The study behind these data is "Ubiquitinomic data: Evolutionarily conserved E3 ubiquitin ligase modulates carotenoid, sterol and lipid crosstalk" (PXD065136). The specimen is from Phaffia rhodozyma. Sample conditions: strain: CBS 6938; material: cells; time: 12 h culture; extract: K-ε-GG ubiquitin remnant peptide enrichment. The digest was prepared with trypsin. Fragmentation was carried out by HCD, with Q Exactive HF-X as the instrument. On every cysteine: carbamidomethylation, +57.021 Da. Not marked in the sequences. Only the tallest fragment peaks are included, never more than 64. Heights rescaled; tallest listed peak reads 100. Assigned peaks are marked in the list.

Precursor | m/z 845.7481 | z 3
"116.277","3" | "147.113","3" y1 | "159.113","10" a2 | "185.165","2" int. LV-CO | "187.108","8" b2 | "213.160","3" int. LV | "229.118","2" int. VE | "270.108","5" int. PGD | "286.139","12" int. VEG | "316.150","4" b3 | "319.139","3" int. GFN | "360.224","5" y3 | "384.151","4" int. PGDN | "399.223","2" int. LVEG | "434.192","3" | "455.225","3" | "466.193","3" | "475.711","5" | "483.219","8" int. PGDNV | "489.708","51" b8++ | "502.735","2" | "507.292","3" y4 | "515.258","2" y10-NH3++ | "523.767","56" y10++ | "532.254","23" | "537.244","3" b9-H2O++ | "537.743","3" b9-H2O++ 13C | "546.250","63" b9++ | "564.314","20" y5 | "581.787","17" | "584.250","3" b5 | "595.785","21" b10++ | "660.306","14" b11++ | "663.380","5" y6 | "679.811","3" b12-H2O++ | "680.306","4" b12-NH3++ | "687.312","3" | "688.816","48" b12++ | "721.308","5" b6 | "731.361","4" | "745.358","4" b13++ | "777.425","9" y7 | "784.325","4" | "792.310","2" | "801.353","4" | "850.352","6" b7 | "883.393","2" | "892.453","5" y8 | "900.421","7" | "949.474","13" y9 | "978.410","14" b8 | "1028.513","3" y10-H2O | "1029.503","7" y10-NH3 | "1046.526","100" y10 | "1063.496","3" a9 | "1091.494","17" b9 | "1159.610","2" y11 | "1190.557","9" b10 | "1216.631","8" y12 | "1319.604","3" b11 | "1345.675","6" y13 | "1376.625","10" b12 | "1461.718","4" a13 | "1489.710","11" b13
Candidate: SVEMHHEQLVEGLPGDNVGFNVK 99%
Modifications: none
Molecular formula: C110H171N31O36S
Calculated monoisotopic mass: 2534.2224 Da
Intensity explained: 88%
Bond coverage: 19 of 22
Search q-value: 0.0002
Order not fixed by the main ion series: S1-V2, M4-H5, N21-V22